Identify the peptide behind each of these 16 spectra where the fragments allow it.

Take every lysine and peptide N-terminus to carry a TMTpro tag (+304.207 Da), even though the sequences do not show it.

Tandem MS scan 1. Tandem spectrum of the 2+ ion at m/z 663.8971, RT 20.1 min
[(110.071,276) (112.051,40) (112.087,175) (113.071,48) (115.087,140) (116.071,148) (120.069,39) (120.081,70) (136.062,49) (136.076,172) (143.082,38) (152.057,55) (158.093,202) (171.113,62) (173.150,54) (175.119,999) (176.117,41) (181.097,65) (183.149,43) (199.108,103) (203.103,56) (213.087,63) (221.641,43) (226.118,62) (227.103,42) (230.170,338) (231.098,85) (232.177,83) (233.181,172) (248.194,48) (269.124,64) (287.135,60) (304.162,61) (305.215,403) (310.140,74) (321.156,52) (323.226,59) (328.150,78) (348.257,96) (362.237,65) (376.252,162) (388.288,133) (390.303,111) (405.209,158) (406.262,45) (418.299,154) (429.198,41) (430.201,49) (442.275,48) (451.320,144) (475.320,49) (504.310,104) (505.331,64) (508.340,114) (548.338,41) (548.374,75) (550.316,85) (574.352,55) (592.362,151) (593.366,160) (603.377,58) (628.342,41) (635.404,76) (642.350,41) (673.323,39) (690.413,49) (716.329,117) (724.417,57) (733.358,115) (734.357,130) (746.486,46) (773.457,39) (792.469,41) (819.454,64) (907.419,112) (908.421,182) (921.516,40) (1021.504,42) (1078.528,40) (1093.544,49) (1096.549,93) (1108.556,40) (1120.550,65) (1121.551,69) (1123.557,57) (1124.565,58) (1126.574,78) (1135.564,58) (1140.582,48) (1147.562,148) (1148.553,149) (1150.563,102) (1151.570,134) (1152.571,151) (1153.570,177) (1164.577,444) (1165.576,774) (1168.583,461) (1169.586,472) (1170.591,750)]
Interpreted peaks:
451.320,y1
508.340,y2
724.417,y4
376.252,b1
504.310,b2
603.377,b3
690.413,b4
819.454,b5
348.257,a1
305.215,whole tag
Top hit: AQVSEGK (more likely than not, 65%)

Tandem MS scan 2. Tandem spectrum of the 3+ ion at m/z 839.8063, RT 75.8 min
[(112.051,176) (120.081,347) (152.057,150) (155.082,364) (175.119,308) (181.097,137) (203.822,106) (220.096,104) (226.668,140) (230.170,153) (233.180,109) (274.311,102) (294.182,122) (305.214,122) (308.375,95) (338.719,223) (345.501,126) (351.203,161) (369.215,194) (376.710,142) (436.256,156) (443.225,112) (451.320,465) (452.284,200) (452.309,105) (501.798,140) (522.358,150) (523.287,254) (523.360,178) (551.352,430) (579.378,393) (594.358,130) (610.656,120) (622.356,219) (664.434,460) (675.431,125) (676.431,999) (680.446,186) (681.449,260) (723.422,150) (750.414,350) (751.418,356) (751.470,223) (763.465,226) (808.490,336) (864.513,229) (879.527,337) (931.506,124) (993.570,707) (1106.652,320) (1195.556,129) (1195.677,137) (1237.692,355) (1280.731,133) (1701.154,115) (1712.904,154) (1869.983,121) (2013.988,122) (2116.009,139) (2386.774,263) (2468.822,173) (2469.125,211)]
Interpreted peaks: nothing assigned
Top hit: unknown

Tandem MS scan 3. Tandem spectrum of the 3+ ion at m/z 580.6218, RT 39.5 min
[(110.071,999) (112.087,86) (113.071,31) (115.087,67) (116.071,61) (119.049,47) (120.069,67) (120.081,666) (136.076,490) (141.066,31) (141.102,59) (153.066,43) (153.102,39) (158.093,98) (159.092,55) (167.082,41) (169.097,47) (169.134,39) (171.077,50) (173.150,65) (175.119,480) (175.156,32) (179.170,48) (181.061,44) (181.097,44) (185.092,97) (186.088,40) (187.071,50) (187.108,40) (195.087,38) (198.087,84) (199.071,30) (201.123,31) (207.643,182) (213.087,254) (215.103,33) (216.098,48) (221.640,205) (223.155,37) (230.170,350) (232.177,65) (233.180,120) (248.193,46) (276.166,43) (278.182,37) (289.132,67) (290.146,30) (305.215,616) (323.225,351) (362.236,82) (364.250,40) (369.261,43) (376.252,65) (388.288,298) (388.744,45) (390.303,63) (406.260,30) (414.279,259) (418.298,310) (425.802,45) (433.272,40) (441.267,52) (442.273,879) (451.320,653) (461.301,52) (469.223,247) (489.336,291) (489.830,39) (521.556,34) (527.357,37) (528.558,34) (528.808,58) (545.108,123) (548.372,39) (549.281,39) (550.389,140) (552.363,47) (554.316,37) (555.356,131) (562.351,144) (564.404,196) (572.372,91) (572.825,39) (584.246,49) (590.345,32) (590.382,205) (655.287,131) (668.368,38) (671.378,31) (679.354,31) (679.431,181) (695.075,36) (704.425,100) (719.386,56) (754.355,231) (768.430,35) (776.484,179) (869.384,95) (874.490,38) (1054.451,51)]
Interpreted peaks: nothing assigned
Top hit: unidentified

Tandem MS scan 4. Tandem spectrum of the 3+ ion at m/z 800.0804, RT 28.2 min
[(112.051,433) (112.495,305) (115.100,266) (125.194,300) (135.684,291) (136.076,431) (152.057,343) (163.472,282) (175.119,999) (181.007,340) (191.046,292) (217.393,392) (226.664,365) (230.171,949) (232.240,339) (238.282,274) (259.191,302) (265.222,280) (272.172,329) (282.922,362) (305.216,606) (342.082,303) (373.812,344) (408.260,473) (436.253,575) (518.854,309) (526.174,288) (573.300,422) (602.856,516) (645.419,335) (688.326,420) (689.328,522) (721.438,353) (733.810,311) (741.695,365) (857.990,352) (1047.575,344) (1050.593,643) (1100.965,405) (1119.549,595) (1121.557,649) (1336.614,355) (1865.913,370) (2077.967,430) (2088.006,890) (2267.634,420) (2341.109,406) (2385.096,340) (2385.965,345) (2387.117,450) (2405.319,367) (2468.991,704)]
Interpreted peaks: nothing assigned
Top hit: no peptide assigned

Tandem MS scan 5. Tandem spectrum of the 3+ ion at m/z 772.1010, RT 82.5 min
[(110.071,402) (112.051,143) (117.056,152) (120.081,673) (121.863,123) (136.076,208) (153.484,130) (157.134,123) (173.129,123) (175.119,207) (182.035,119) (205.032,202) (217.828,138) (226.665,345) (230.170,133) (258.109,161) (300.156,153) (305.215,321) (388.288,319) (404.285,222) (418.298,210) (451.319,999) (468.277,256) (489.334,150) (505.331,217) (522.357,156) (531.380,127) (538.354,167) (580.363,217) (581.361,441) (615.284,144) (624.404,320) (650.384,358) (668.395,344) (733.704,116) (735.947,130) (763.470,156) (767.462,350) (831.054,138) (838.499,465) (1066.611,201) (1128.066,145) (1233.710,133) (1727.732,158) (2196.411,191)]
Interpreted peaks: nothing assigned
Top hit: no confident match

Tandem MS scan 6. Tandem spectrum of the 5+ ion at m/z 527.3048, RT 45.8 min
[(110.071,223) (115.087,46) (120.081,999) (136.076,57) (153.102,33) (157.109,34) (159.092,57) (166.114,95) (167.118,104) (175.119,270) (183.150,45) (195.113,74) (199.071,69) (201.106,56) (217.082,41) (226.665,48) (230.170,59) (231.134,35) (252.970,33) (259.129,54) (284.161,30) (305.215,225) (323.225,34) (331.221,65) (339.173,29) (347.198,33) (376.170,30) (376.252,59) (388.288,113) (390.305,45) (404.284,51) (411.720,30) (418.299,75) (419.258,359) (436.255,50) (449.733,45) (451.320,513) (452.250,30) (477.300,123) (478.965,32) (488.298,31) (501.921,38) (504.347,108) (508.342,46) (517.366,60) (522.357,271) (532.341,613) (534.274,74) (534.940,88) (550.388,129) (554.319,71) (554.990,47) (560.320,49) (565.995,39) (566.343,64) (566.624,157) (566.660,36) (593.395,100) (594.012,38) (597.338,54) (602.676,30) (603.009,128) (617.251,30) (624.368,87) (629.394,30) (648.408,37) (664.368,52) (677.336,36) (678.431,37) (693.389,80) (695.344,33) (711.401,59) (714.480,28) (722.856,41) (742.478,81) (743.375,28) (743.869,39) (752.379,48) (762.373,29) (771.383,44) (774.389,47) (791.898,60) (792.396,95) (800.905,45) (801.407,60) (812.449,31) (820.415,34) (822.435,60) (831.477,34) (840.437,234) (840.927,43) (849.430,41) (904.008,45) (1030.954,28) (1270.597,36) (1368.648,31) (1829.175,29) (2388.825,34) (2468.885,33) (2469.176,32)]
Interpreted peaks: nothing assigned
Top hit: unknown

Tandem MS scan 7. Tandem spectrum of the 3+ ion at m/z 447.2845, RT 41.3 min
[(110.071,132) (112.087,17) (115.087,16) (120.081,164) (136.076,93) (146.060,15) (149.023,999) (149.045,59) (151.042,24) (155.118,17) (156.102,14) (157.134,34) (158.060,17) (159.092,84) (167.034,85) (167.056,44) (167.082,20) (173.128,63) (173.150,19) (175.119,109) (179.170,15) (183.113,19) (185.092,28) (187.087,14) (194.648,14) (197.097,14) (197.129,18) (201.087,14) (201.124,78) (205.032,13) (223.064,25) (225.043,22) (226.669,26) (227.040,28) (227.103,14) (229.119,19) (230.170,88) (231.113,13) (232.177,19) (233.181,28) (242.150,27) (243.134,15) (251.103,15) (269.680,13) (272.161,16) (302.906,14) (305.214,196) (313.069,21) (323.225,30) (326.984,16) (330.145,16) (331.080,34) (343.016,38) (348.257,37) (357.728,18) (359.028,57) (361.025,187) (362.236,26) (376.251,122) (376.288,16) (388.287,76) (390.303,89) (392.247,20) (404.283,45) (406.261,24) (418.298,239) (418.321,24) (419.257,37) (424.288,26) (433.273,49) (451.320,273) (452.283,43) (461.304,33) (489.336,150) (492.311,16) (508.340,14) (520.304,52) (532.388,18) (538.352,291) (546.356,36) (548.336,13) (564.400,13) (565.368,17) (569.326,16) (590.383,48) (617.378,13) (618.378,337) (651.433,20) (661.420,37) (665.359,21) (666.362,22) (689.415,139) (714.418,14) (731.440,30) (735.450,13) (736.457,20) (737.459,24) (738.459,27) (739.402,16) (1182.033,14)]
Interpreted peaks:
451.320,y1
538.352,y2
269.680,y2++
651.433,y3
418.298,b1
489.336,b2
618.378,b3
689.415,b4
390.303,a1
590.383,a3
661.420,a4
272.161,int. ALS
305.214,whole tag
Top hit: IAEALSK (more likely than not, 80%)

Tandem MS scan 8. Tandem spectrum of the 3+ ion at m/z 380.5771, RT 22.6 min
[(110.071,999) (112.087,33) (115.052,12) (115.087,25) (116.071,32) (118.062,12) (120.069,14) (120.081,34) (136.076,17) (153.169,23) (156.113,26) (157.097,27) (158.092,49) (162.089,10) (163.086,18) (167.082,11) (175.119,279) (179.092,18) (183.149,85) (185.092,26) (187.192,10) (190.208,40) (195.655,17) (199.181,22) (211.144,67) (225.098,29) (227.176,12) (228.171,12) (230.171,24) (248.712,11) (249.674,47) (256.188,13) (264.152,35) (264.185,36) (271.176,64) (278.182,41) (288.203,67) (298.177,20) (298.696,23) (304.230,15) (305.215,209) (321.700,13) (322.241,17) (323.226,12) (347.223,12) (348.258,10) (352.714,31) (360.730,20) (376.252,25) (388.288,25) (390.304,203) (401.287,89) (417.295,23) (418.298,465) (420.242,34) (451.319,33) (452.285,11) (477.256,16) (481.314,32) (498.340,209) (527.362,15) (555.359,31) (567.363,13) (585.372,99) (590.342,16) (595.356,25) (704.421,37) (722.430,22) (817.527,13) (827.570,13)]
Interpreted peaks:
175.119,y1
288.203,y2
401.287,y3
498.340,y4
249.674,y4++
585.372,y5
722.430,y6
418.298,b1
555.359,b2
278.182,b2++
321.700,b3++
158.092,y1-NH3
271.176,y2-NH3
481.314,y4-NH3
567.363,y5-H2O
704.421,y6-H2O
352.714,y6-H2O++
390.304,a1
527.362,a2
157.097,int. SP-CO
167.082,int. SP-H2O
183.149,int. PI-CO
185.092,int. SP
199.181,int. II-CO
211.144,int. PI
225.098,int. HS
227.176,int. II
298.177,int. SPI
110.071,Imm-H
112.087,Imm-R-NH3
305.215,whole tag
Top hit: IHSPIIR (highly likely, 90%)
PTMs: only the fixed ones
Matched intensity: 81%
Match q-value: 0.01
Protein: Bromodomain-containing protein 4 (BRD4, O60885)

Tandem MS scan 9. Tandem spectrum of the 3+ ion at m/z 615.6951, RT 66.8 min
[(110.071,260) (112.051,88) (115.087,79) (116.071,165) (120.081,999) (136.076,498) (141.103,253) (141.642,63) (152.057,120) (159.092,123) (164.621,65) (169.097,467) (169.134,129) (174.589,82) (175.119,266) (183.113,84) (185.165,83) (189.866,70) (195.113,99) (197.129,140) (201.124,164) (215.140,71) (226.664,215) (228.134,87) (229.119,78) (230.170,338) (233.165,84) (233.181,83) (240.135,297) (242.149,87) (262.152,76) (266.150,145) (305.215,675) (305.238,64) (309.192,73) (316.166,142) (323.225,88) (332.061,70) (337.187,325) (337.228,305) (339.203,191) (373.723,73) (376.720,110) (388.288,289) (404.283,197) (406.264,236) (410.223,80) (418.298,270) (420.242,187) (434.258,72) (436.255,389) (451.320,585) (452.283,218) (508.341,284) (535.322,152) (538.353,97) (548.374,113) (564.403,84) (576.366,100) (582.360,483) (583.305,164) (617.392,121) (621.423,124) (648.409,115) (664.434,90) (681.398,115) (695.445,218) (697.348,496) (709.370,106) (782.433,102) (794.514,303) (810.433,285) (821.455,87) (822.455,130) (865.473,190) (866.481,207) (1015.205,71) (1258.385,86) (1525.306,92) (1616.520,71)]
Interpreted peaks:
451.320,y1
508.341,y2
621.423,y3
420.242,b1
583.305,b2
697.348,b3
810.433,b4
782.433,a4
316.166,int. PAF
120.081,Imm-F
136.076,Imm-Y
305.215,whole tag
Top hit: DYNLVPAFLGK (highly likely, 85%)
PTMs: only the fixed ones
Matched intensity: 30%
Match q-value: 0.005
Protein: Transcriptional adapter 2-beta (TADA2B, Q86TJ2)

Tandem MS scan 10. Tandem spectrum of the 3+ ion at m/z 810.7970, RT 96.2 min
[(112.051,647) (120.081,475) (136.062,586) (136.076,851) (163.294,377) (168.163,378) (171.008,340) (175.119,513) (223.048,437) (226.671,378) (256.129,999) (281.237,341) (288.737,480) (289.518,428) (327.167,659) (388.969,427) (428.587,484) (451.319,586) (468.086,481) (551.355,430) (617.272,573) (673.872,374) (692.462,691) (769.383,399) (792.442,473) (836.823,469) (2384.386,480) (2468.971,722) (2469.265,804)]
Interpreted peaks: nothing assigned
Top hit: no peptide assigned

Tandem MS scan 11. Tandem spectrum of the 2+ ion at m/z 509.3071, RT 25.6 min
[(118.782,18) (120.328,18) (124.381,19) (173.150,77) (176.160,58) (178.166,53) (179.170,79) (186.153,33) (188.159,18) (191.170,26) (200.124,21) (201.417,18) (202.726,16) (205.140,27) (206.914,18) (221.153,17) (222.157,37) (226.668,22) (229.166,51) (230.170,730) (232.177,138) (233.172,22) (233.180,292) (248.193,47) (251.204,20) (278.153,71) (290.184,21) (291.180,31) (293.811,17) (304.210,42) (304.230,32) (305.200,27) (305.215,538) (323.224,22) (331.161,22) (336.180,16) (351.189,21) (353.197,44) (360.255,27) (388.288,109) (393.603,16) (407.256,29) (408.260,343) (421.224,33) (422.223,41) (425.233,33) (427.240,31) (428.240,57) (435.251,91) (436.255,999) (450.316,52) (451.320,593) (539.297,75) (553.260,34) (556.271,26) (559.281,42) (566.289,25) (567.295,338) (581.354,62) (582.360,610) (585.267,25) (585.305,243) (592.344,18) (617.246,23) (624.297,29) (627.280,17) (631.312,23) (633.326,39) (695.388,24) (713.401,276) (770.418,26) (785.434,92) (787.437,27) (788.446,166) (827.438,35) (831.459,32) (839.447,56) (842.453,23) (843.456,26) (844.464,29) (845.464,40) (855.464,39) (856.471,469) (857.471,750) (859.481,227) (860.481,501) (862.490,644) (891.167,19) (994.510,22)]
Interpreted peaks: nothing assigned
Top hit: no confident match

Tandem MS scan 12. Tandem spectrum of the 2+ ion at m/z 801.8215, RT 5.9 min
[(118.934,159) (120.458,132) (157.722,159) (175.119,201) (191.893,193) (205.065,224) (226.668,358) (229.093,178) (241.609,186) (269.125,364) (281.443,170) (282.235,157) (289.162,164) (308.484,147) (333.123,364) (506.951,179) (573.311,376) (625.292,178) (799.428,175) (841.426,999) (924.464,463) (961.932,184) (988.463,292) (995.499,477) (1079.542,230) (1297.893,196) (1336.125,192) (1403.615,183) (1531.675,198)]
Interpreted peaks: nothing assigned
Top hit: unknown

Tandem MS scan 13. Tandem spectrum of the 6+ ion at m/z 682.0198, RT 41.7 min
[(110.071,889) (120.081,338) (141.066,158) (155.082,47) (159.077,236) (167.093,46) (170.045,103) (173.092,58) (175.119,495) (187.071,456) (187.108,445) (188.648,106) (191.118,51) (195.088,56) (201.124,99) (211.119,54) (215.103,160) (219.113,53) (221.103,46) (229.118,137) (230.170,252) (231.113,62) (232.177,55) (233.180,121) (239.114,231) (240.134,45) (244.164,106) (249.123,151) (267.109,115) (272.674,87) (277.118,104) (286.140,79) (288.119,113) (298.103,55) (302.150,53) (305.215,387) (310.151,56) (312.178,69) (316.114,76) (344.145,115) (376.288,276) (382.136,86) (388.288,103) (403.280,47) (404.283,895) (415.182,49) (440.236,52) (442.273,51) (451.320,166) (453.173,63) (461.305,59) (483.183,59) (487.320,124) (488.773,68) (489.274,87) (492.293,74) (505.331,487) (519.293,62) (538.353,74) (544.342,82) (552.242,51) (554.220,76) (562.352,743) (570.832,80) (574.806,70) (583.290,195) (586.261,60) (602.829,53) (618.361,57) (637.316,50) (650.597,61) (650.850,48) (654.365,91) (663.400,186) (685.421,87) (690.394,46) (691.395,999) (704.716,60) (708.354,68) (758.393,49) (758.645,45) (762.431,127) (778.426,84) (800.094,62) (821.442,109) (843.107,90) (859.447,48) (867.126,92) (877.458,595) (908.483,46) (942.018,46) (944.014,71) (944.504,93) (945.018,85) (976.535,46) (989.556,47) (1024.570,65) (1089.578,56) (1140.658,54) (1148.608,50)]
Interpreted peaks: nothing assigned
Top hit: unassigned

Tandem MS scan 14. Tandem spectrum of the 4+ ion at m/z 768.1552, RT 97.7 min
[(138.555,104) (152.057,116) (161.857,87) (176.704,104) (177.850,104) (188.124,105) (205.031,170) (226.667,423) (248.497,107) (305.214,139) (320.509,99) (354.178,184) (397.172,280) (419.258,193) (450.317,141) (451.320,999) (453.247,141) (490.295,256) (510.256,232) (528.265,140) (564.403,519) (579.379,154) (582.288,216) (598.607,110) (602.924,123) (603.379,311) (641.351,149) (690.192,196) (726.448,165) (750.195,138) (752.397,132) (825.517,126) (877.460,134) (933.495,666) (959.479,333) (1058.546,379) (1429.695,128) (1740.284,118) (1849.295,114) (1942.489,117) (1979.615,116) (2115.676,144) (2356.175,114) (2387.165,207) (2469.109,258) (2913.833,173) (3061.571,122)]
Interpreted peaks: nothing assigned
Top hit: not identified

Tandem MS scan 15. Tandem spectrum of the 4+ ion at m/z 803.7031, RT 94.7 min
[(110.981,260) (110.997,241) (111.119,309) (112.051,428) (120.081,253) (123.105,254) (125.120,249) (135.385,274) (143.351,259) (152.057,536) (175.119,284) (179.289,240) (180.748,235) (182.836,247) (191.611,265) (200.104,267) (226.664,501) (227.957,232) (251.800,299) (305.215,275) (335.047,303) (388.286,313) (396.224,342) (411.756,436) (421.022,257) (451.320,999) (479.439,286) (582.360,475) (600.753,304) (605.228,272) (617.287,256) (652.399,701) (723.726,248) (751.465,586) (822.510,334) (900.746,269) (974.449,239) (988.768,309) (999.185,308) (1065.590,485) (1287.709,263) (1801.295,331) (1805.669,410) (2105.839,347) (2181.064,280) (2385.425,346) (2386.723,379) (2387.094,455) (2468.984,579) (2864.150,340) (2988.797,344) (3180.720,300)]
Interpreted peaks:
451.320,y1
582.360,y2
652.399,b3
751.465,b4
822.510,b5
1065.590,b8
200.104,int. AAG
396.224,int. APIN
120.081,Imm-F
305.215,whole tag
Top hit: LAYVAAGDLAPINAFIGGLAAQEVMK (about even, 60%)

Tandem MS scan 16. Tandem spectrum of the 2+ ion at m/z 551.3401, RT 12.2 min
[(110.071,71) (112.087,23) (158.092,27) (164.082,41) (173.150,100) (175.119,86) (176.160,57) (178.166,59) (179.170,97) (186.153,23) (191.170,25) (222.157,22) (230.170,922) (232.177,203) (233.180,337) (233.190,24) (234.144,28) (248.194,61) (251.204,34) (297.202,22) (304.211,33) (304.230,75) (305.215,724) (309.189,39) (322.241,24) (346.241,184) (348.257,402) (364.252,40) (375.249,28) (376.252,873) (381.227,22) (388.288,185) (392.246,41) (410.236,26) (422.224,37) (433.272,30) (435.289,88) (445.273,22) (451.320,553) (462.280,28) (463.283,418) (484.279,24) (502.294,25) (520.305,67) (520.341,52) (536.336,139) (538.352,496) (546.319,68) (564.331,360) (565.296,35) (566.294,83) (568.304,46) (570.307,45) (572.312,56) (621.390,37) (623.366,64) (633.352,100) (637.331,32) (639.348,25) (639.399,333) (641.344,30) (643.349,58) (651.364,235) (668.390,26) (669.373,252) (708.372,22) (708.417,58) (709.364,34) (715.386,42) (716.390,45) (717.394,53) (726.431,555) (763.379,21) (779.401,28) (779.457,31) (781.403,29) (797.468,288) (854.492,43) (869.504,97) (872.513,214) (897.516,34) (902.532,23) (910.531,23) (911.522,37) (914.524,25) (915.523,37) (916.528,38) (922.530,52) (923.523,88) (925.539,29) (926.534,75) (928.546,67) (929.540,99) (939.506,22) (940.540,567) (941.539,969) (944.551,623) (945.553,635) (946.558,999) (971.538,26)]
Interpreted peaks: nothing assigned
Top hit: no reliable match

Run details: Taxon: Homo sapiens. Experimental condition: strain: LNCaP; material: nuclear lysate. Digestion was done with trypsin. How were the spectra acquired? On Orbitrap Exploris 480, using HCD.